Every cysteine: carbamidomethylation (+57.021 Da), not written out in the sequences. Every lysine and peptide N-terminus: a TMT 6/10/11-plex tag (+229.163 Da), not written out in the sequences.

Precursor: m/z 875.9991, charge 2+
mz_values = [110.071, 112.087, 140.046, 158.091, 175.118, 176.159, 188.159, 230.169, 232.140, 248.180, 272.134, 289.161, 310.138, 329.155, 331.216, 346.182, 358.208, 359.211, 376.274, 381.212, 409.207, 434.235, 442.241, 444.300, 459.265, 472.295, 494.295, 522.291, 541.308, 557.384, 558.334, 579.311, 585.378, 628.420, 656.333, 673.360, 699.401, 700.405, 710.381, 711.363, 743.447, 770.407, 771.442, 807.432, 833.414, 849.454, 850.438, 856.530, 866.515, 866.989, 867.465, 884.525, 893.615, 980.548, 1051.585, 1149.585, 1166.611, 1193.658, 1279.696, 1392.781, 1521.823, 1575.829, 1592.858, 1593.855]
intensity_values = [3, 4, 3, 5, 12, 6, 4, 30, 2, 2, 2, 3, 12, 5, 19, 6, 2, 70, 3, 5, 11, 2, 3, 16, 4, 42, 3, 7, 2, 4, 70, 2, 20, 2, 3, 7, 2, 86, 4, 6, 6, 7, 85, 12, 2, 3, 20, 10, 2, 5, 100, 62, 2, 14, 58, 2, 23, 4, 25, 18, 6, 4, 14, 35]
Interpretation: EIIDAIPPDVLGGGR, probability 99%
PTMs: only the fixed ones
Chemical formula: C75[13C]4H132N19[15N]O24
Monoisotopic mass: 1749.9828 Da
Precursor mass error: +0.5 ppm
Source protein: Deoxynucleoside triphosphate triphosphohydrolase SAMHD1 (NEMVEDRAFT_v1g246030, A7SLH5)
Species: Nematostella vectensis
Observed mass: 1749.984 Da
Ions assigned: y1 (175.12), y2 (232.14), y3 (289.16), y4 (346.18), y5 (459.27), y6 (558.33), y7 (673.36), y8 (770.41), y9 (867.47), y9^2+ (434.24), y10 (980.55), y11 (1051.59), y12 (1166.61), y13 (1279.70), y14 (1392.78), b1 (359.21), b2 (472.30), b3 (585.38), b4 (700.41), b5 (771.44), b6 (884.53), b9 (1193.66), y1-NH3 (158.09), y3-NH3 (272.13), y4-NH3 (329.16), y5-NH3 (442.24), y6-NH3 (541.31), y7-NH3 (656.33), y9-H2O (849.45), y9-NH3 (850.44), y12-NH3 (1149.59), b6-H2O (866.52), a1 (331.22), a2 (444.30), a3 (557.38), a5 (743.45), a6 (856.53), p-H2O^2+ (866.99), int PPD (310.14), int PPDV (409.21), int PPDVL (522.29), int PPDVLG (579.31), Imm-R-NH3 (112.09), intact tag (230.17)

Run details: This sample is of Nematostella vectensis origin. Experimental condition: material: decellularized mesoglea (extracellular matrix). Proteins were digested with trypsin. Spectra were acquired on Q Exactive.